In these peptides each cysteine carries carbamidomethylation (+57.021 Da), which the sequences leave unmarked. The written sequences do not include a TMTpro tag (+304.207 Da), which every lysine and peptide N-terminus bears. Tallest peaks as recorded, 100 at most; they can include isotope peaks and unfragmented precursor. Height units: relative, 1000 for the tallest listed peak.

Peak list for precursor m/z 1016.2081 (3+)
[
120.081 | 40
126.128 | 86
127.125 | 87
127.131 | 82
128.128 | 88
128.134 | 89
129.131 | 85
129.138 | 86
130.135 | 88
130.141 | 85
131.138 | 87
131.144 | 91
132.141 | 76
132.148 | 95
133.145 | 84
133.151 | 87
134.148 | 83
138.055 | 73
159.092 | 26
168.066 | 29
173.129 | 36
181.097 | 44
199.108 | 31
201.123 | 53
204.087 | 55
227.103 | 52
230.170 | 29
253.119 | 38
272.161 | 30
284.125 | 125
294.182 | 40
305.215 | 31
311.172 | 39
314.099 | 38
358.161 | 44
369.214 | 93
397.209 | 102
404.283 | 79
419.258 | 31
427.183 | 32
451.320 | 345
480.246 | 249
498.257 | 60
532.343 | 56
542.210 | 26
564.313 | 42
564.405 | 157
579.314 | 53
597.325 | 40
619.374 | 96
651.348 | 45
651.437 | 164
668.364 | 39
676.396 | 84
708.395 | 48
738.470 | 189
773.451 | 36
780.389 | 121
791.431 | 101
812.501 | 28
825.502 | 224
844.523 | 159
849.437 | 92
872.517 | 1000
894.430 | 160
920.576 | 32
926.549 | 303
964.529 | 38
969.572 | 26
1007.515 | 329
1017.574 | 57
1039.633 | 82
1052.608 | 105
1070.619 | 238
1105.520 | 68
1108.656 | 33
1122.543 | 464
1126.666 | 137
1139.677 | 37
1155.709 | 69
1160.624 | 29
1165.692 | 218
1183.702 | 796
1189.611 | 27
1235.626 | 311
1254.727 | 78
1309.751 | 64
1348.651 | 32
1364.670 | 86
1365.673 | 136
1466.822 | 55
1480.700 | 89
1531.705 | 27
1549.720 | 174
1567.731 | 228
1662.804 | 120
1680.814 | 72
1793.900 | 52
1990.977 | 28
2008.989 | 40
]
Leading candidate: VCSENLDLEDSLLQSLTSSSLK
Certainty: confident
Mods: only the fixed ones | Chemical formula: C117[13C]14H222N28[15N]4O47S | Mass error: -0.4 ppm | Intensity explained: 46% | Bonds covered: 18 of 21 | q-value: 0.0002 | Order not shown by the fragments: D10-L13
Explained peaks: 126.13 reporter ion, 127.13 reporter ion, 127.13 reporter ion, 128.13 reporter ion, 128.13 reporter ion, 129.13 reporter ion, 129.14 reporter ion, 130.14 reporter ion, 130.14 reporter ion, 131.14 reporter ion, 131.14 reporter ion, 132.14 reporter ion, 132.15 reporter ion, 133.15 reporter ion, 133.15 reporter ion, 134.15 reporter ion, 305.22 tag ion, 358.16 int DLE, 404.28 b1, 451.32 y1, 564.31 b2, 564.41 y2, 651.35 b3, 651.44 y3, 738.47 y4, 780.39 b4, 825.50 y5, 894.43 b5, 926.55 y6, 1007.52 b6, 1039.63 y7, 1105.52 b7-NH3, 1108.66 y8-H2O, 1122.54 b7, 1126.67 y8, 1235.63 b8, 1254.73 y9, 1364.67 b9, 1365.67 b9 isotope, 1990.98 b15-NH3

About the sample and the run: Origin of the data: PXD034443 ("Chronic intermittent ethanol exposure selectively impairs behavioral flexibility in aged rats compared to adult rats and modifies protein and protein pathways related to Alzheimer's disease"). Sample source (organism): Rattus norvegicus. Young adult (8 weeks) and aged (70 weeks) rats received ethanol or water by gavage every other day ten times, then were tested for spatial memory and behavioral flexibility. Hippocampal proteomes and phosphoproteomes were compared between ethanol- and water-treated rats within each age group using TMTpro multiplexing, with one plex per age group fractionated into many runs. Digestion protease: trypsin. The experiment used Q Exactive HF as its mass spectrometer.